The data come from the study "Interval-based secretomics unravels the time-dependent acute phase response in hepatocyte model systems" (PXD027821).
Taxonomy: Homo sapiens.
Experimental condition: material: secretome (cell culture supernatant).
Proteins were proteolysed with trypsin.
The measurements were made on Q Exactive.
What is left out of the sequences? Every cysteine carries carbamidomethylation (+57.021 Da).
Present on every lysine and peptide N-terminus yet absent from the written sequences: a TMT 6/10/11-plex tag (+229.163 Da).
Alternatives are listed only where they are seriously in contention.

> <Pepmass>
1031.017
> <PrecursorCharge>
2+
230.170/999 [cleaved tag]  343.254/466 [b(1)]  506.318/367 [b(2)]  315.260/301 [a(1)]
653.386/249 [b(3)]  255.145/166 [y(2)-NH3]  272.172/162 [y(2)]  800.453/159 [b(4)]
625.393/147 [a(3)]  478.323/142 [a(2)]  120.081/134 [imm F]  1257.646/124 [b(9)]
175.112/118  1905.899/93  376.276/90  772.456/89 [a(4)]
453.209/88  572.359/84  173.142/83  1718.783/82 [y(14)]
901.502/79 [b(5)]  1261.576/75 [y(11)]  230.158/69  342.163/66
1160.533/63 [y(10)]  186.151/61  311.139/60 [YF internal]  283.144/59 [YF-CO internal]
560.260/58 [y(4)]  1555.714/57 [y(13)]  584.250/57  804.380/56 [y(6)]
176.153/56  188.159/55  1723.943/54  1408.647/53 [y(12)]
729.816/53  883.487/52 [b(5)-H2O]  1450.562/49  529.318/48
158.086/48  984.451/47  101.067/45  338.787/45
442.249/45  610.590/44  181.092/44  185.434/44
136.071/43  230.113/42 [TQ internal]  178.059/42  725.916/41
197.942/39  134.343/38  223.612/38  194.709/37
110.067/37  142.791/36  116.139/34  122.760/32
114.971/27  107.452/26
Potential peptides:
  LYFFTQGGNLMCQPR: 0.99
PTMs: only the fixed ones | Formula: C90[13C]4H142N23[15N]O24S2 | Bonds covered: 8 of 14 | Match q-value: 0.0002 | Species: Homo sapiens | Stretches of unproven order: Q6-N9, L10-M11, C12-Q13, P14-R15